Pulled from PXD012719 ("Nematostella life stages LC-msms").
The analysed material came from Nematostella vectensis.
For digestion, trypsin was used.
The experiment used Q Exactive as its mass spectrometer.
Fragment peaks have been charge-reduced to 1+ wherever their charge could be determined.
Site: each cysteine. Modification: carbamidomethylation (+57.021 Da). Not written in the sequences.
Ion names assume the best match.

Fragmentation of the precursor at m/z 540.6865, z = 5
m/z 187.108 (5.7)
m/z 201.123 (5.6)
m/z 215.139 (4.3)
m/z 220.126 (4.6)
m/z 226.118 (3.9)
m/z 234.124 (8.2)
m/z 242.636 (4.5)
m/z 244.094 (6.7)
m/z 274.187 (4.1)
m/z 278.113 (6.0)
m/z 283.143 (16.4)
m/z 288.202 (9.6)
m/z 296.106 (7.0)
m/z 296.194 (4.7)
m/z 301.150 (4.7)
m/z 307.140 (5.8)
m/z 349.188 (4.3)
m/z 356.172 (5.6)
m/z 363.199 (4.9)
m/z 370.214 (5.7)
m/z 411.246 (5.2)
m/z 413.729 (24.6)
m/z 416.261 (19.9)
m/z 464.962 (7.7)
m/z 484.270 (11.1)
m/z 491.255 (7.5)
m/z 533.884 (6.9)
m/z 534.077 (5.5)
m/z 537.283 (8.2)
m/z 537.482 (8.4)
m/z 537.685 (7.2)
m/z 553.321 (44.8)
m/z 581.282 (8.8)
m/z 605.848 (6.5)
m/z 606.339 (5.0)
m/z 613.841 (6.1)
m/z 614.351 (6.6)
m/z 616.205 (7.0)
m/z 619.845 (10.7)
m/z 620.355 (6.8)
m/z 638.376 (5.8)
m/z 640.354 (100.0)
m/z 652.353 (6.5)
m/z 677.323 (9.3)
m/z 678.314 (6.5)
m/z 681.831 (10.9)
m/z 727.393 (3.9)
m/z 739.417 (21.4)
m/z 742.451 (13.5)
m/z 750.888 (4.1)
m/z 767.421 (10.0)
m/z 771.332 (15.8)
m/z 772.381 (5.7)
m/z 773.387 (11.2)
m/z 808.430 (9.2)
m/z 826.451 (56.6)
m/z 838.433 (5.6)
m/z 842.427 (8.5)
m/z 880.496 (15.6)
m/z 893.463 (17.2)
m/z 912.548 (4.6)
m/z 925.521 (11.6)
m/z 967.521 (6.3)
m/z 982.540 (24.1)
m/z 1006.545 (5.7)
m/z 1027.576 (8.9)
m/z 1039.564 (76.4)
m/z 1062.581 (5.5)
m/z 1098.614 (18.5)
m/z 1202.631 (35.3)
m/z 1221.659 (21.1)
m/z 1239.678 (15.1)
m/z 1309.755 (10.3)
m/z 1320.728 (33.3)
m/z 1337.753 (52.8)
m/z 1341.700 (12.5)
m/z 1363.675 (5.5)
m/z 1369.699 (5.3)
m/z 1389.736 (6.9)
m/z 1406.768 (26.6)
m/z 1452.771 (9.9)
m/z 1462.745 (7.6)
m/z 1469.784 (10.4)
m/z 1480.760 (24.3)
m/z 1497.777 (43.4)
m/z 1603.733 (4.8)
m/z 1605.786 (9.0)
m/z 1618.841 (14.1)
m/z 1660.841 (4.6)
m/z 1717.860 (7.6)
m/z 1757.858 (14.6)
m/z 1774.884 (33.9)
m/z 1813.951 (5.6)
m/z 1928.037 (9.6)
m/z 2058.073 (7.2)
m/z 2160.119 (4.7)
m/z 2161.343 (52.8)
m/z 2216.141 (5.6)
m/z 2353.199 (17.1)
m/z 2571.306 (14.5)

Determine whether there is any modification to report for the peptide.
No modifications to list.

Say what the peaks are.
- 288.202: y(2)
- 416.261: y(3)
- 553.321: y(4)
- 640.354: y(5)
- 739.417: y(6)
- 370.214: y(6)^2+
- 826.451: y(7)
- 413.729: y(7)^2+
- 925.521: y(8)
- 982.540: y(9)
- 1039.564: y(10)
- 1202.631: y(11)
- 681.831: y(12)^2+
- 1813.951: y(16)
- 2058.073: y(18)
- 2216.141: y(20)
- 2353.199: y(21)
- 2571.306: y(23)
- 484.270: b(4)
- 242.636: b(4)^2+
- 619.845: b(11)^2+
- 1337.753: b(12)
- 1497.777: b(13)
- 1660.841: b(14)
- 1717.860: b(15)
- 1774.884: b(16)
- 842.427: b(23)^3+
- 772.381: y(14)-17^2+
- 234.124: b(4)-17^2+
- 1221.659: b(11)-17
- 1320.728: b(12)-17
- 1480.760: b(13)-17
- 1757.858: b(16)-17
- 1309.755: a(12)
- 1469.784: a(13)
- 537.283: p-17^5+
- 187.108: internal VS
- 278.113: internal YGG
- 296.194: internal PVV
- 301.150: internal GGVS
- 356.172: internal FAH
- 537.482: p-17^5+ iso1
- 537.685: p-17^5+ iso2

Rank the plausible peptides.
KFAHGTMLRPVVCYGGVSVSHQLR
Estimated confidence: 99%

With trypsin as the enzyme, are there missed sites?
Yes; the enzyme missed 1, after K1.

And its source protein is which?
RNA helicase (NEMVEDRAFT_v1g88129, A7RNU5), residues 51 to 74 (other genes whose proteins hold it: 1).

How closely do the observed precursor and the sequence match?
m/z (calc) = 540.6862; error = +0.5 ppm.

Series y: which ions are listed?
y2, y3, y4, y5, y6, y7, y8, y9, y10, y11, y12, y16, y18, y20, y21 and y23.